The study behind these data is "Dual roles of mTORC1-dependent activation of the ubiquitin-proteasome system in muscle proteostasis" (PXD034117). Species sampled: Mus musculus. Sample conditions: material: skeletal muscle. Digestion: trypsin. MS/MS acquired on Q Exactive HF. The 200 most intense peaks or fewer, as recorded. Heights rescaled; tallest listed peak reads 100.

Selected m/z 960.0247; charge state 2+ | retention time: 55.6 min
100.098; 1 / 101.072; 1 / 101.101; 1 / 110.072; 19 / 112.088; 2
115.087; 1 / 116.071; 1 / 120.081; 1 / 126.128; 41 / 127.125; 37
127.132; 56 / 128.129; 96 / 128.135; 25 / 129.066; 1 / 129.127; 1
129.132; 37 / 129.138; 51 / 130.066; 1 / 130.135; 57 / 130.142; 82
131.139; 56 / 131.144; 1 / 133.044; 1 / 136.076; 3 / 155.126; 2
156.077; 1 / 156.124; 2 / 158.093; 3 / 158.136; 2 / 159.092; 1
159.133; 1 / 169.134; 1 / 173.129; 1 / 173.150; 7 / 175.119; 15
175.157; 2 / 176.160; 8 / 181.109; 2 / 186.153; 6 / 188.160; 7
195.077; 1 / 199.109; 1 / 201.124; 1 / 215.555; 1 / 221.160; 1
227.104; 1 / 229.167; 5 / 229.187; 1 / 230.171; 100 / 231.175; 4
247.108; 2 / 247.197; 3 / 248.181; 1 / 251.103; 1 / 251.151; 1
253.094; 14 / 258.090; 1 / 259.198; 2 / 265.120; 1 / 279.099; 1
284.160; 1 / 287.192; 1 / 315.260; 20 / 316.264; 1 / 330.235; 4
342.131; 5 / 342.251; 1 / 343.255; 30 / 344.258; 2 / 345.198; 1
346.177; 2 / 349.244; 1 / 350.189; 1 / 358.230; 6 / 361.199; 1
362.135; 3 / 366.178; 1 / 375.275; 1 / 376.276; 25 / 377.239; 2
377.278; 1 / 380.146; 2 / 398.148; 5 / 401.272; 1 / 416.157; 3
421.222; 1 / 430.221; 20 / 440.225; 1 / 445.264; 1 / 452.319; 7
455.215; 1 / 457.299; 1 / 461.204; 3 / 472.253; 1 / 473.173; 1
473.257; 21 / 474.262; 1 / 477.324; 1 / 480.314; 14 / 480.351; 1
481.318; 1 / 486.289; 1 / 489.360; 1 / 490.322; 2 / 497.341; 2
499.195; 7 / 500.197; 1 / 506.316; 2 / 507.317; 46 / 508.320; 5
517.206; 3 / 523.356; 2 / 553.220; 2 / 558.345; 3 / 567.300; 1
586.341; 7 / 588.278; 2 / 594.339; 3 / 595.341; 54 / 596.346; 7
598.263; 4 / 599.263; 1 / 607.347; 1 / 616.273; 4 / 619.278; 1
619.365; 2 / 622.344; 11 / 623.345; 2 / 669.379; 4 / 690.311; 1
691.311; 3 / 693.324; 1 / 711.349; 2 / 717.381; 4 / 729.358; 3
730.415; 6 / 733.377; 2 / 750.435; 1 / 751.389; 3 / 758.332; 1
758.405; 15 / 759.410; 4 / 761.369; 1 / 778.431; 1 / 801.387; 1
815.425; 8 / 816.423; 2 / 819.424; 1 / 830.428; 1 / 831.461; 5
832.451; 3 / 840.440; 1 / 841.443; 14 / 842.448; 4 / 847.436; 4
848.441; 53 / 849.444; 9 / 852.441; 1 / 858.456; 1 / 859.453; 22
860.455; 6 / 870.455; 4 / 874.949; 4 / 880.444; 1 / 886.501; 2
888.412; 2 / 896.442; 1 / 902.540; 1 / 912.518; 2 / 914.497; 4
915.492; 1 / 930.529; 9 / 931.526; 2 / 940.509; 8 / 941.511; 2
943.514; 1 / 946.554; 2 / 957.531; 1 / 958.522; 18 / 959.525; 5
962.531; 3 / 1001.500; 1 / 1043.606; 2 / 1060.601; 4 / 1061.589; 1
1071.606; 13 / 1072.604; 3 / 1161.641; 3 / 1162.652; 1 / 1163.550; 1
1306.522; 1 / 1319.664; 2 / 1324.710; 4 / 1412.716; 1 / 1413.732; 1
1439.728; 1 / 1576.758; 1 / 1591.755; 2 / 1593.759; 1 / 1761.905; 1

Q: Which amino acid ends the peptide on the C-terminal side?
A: K (lysine).

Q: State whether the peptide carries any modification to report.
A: Yes (a TMT 6/10/11-plex tag on the N-terminus and a TMT 6/10/11-plex tag on K12).

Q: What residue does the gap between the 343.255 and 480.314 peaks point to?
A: Spacing 137.059 -> histidine (H), residue mass 137.059.

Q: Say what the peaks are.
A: 376.28 = y1 +K[+229.1629], 507.32 = y2 +M, 622.34 = y3 +D, 751.39 = y4 +E, 848.44 = y5 +P, 1060.60 = y7 +VL, 1161.64 = y8 +T, 1324.71 = y9 +Y, 1439.73 = y10 +D, 343.26 = b1 +[+229.1629]-L, 480.31 = b2 +H, 595.34 = b3 +D, 758.41 = b4 +Y, 859.45 = b5 +T, 1071.61 = b7 +VL, 1412.72 = b10 +PED, 733.38 = y4-H2O, 830.43 = y5-H2O, 943.51 = y6-H2O, 841.44 = b5-H2O, 940.51 = b6-H2O, 315.26 = a1, 452.32 = a2, 730.42 = a4, 831.46 = a5, 1043.61 = a7, 173.13 = TV-CO internal, 199.11 = PE-CO internal, 201.12 = TV internal, 227.10 = PE internal, 247.11 = YT-H2O internal, 251.10 = DY-CO internal, 253.09 = HD internal, 265.12 = YT internal, 279.10 = DY internal, 342.13 = PED internal, 362.14 = DYT-H2O internal, 380.15 = DYT internal, 416.16 = HDY internal, 455.22 = LPED internal, 473.17 = PEDM internal, 517.21 = HDYT internal, 110.07 = imm H, 136.08 = imm Y, 230.17 = tag ion, 126.13 = reporter ion, 127.13 = reporter ion, 127.13 = reporter ion, 128.13 = reporter ion, 128.14 = reporter ion, 129.13 = reporter ion, 129.13 = reporter ion, 129.14 = reporter ion, 130.14 = reporter ion, 130.14 = reporter ion, 131.14 = reporter ion, 131.14 = reporter ion, 231.18 = tag ion 13C, 316.26 = a1 13C, 344.26 = b1 13C, 377.28 = y1 13C, 481.32 = b2 13C, 508.32 = y2 13C, 596.35 = b3 13C, 623.35 = y3 13C, 759.41 = b4 13C, 842.45 = b5-H2O 13C, 849.44 = y5 13C, 860.46 = b5 13C, 941.51 = b6-H2O 13C, 1072.60 = b7 13C, 1162.65 = y8 13C, 1413.73 = b10 13C

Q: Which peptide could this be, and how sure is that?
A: [+229.1629]-LHDYTVLPEDMK[+229.1629]
Estimated confidence: firm, 99%